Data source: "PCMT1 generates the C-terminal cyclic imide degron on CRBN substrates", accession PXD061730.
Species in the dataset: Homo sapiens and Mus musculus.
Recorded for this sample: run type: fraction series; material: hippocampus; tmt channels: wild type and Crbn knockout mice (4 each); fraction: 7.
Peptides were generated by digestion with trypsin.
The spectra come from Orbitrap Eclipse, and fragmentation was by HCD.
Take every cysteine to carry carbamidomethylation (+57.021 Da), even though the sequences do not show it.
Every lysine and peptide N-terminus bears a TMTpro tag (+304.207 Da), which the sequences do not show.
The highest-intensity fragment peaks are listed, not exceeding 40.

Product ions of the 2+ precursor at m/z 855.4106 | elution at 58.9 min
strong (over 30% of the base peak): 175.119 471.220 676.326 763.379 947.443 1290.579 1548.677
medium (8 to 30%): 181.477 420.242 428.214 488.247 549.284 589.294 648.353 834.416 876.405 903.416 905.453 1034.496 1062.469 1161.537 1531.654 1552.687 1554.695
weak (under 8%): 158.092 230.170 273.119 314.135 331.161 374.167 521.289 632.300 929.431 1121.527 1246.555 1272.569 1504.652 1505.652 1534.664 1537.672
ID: DEVDAAESTPTDR, probability 0.99
Modifications: only the fixed ones
Elemental formula: C63[13C]7H113N17[15N]2O30
Intensity explained: 75%
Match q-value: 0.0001
Species: Mus musculus
Order taken from the database: P10-D12
Matched peaks: y9 = 947.443, y1 = 175.119, y12 = 1290.579, b4 = 763.379, y6 = 676.326, y4-NH3 = 471.220, y4 = 488.247, b1 = 420.242, b5 = 834.416, b2 = 549.284, y11 = 1161.537, b6 = 905.453, b7 = 1034.496, y10 = 1062.469, b3 = 648.353, y8 = 876.405, y5 = 589.294, int(PTD) = 314.135, a2 = 521.289, y1-NH3 = 158.092, y12-H2O = 1272.569, y2-NH3 = 273.119, y3-NH3 = 374.167, y9-H2O = 929.431, b8 = 1121.527